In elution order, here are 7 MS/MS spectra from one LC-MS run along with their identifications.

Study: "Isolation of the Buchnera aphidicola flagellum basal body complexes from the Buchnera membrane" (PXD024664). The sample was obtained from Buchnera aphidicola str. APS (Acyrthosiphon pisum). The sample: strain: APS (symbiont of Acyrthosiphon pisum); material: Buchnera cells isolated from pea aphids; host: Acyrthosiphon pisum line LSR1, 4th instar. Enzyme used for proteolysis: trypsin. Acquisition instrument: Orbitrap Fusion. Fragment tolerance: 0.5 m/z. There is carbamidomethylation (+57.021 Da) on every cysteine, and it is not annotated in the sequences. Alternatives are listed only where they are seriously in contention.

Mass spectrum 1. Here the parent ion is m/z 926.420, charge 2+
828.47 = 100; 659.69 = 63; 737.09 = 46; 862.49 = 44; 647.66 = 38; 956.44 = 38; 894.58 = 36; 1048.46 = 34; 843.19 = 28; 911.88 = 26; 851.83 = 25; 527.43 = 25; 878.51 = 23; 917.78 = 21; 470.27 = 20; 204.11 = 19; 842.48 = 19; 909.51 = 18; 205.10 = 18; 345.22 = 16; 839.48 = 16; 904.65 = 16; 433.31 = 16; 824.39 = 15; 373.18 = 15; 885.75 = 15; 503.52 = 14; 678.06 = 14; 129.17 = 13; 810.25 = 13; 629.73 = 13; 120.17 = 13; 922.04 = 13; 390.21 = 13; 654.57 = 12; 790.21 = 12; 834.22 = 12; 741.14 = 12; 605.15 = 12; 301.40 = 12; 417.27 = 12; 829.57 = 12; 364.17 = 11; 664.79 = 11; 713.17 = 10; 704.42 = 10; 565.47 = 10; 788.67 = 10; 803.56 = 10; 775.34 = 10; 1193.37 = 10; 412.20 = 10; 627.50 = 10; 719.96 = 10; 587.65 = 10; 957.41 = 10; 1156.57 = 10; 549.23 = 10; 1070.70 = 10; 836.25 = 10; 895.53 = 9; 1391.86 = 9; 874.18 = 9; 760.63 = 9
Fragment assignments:
390.21  y(3) +NEK
527.43  y(4) +H
842.48  y(7) +SNN
956.44  y(8) +N
1156.57  y(10) +SI
549.23  b(6)
129.17  y(1)-H2O
878.51  b(9)-H2O
373.18  b(4)-H2O or y(3)-NH3
824.39  y(7)-H2O or y(15)++
917.78  parent-H2O++
957.41  y(8) isotope
Sequence: FGVSASM[Oxidation]SINSNNHNEK
Confidence: 99%
Modifications: oxidation on M7 | Matched intensity: 18% | Source protein: Large ribosomal subunit protein bL12 (rplL, P57147)

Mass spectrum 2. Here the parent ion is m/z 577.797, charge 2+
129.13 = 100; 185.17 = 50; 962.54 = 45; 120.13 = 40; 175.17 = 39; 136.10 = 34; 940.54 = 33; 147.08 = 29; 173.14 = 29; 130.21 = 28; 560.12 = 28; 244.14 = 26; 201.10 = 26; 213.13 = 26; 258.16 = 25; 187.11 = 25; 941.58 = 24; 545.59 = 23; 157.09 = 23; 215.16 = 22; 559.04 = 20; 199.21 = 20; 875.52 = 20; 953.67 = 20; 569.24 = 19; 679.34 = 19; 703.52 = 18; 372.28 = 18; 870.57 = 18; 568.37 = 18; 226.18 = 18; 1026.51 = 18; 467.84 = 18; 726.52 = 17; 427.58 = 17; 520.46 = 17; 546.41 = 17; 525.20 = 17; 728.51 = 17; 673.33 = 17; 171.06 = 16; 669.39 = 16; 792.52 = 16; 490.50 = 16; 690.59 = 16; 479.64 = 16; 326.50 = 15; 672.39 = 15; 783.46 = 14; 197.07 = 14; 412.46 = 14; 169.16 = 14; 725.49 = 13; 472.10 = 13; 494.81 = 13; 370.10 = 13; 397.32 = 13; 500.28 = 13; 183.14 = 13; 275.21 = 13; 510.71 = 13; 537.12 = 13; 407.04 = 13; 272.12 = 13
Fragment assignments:
175.17  y(1) +R
679.34  y(5)
792.52  y(6) +I
1026.51  y(8) +SF
157.09  y(1)-H2O
199.21  b(2)-NH3
962.54  b(8)-H2O
120.13  imm(F)
Sequence: KSFIDEM[Oxidation]IR
Confidence: 95%
Modifications: oxidation on M7 | Matched intensity: 16% | Source protein: Probable endonuclease 4 (nfo, P57237)

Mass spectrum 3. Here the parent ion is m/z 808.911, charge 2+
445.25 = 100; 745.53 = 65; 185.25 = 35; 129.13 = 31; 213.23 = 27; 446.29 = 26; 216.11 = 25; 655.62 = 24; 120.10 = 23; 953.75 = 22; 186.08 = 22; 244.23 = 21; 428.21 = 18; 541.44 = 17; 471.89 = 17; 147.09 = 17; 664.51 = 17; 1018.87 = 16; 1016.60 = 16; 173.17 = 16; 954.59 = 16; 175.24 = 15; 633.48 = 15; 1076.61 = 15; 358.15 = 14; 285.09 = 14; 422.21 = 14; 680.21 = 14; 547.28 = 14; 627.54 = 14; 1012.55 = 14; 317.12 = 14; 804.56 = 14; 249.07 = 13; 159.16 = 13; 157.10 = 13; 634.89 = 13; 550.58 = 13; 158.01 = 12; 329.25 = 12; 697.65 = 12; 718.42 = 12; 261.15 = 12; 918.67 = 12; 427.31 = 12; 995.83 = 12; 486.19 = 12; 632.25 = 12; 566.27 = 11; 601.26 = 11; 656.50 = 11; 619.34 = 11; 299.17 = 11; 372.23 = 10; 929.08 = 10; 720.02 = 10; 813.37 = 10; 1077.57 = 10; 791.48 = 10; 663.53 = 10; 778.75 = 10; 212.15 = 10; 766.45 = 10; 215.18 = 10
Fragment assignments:
147.09  y(1) +K
261.15  y(2) +N
445.25  y(4) +PS
655.62  y(6) +PI
1076.61  y(9) +CNM[Oxidation]
213.23  b(2) +IV
428.21  b(4) +SQ
541.44  b(5) +I
129.13  y(1)-H2O
244.23  y(2)-NH3
427.31  y(4)-H2O
185.25  a(2)
446.29  y(4) isotope
656.50  y(6) isotope
1077.57  y(9) isotope
Sequence: IVSQICNM[Oxidation]PIPSNK
Confidence: 99%
Modifications: oxidation on M8 | Matched intensity: 34% | Source protein: 2-isopropylmalate synthase (leuA, Q9ZEY8)

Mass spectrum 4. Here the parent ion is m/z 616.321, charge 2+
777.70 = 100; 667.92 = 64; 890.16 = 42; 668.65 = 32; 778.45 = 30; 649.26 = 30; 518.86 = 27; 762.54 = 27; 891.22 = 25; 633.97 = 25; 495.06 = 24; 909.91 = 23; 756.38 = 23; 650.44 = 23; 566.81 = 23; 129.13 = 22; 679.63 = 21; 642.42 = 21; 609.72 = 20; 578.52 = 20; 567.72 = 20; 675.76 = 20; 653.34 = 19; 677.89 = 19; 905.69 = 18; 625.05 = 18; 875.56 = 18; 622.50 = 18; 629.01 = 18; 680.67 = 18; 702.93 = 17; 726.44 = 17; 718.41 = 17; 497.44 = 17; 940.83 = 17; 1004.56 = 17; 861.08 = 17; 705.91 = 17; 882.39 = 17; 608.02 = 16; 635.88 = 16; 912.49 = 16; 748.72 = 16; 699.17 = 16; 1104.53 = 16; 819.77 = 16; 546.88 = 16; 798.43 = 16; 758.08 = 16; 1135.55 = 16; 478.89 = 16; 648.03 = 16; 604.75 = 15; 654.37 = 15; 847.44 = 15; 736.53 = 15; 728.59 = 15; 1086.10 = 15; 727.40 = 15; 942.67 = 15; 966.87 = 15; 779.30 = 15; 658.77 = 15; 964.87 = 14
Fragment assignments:
649.26  y(5)
762.54  y(6) +L
875.56  y(7) +L
495.06  y(8)++ +L
129.13  y(1)-H2O
726.44  b(6)-NH3
Sequence: ENLLLCVQDK
Confidence: 90%
Modifications: only the fixed ones | Matched intensity: 10% | Source protein: Large ribosomal subunit protein bL25 (rplY, P57238)

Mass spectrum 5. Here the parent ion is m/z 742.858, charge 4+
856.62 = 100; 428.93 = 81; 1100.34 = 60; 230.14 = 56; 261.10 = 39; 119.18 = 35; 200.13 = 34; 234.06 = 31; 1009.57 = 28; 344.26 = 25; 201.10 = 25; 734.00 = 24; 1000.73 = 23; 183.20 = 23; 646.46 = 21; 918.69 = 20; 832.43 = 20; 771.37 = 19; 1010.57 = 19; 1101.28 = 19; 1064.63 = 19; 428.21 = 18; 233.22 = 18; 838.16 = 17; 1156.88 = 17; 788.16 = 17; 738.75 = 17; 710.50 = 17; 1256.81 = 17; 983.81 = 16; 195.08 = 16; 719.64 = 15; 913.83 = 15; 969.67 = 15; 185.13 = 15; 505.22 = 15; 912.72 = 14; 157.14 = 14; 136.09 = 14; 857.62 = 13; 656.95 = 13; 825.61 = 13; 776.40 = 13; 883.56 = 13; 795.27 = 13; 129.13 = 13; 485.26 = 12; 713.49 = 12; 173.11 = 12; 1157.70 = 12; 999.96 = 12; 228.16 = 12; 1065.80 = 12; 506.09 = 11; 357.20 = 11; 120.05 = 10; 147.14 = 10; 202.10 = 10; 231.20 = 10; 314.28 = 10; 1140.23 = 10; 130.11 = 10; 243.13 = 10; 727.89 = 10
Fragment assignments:
147.14  y(1) +K
234.06  y(2) +S
825.61  y(7)
1009.57  y(9) +PS
719.64  y(13)++
788.16  y(14)++ +H
918.69  y(16)++ +NF
999.96  y(17)++ +Y
1064.63  y(18)++ +E
1100.34  y(19)++ +A
734.00  y(19)+++
1156.88  y(20)++ +I
795.27  y(21)+++ +A
1256.81  y(22)++ +E
230.14  b(2) +TQ
344.26  b(3) +N
129.13  y(1)-H2O
738.75  parent-H2O++++
136.09  imm(Y)
1010.57  y(9) isotope
Sequence: TQNIEAIAEYNFHSGFHPSLSYLDSK
Confidence: 99%
Modifications: none | Matched intensity: 34% | Source protein: Porin-like protein BU359 (BU359, P57440)

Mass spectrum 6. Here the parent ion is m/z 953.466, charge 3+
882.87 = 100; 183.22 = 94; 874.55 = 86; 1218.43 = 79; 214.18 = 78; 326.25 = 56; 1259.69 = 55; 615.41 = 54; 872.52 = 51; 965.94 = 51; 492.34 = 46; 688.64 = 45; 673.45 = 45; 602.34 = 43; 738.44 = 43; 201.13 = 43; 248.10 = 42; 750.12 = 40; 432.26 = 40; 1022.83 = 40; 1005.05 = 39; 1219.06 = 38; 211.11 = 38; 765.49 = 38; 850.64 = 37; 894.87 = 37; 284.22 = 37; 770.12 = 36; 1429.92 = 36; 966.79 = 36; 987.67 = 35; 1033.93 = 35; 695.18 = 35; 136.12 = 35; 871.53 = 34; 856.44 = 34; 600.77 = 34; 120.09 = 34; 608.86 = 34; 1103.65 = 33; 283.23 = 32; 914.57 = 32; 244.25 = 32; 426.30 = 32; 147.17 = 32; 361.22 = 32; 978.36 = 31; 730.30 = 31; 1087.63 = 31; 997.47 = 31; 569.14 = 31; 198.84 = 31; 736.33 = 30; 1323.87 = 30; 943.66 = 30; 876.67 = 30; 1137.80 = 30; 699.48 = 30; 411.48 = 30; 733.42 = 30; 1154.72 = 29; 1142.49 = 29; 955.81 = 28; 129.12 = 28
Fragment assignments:
147.17  y(1) +K
248.10  y(2) +T
361.22  y(3) +I
492.34  y(4) +M
874.55  y(7) +MNH
987.67  y(8) +L
1259.69  y(11) +SNA
1429.92  y(13) +GL
965.94  y(18)++
1022.83  y(19)++ +N
1218.43  y(22)++ +DFE
214.18  b(2) +VN
129.12  y(1)-H2O
1154.72  y(10)-H2O
876.67  y(24)-H2O+++
283.23  a(3)
120.09  imm(F)
Sequence: VNPIDFENSEGNLGLSNALMNHMITK
Confidence: 90%
Modifications: none | Matched intensity: 30% | Source protein: Adenylosuccinate lyase (purB, P57351)

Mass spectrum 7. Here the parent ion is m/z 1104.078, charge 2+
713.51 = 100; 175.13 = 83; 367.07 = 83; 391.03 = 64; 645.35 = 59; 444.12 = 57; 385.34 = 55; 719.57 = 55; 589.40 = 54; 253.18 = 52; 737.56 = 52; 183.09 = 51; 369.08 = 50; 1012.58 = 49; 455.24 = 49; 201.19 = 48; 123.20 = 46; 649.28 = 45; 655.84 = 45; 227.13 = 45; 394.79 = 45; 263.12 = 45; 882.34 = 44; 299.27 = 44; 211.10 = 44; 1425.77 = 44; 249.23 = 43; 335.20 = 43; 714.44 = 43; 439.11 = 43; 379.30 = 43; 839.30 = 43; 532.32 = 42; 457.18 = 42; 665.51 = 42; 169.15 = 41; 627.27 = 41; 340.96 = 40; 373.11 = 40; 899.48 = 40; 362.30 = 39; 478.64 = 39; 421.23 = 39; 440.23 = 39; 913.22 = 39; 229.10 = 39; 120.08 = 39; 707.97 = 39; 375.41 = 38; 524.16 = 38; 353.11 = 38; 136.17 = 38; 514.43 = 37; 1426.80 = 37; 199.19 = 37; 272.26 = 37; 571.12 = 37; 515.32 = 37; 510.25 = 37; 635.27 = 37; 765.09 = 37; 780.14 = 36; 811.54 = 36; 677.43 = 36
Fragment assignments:
175.13  y(1) +R
385.34  y(3) +PL
514.43  y(4) +E
713.51  y(7) +GAA
899.48  y(8) +W
1012.58  y(9) +L
1425.77  y(13)
839.30  b(8)
249.23  a(2)
120.08  imm(F)
714.44  y(7) isotope
1426.80  y(13) isotope
Sequence: YLSAFTVGDQLLWGAAEPLR
Confidence: 90%
Modifications: none | Matched intensity: 21% | Source protein: Aspartate-semialdehyde dehydrogenase (asd, P57523)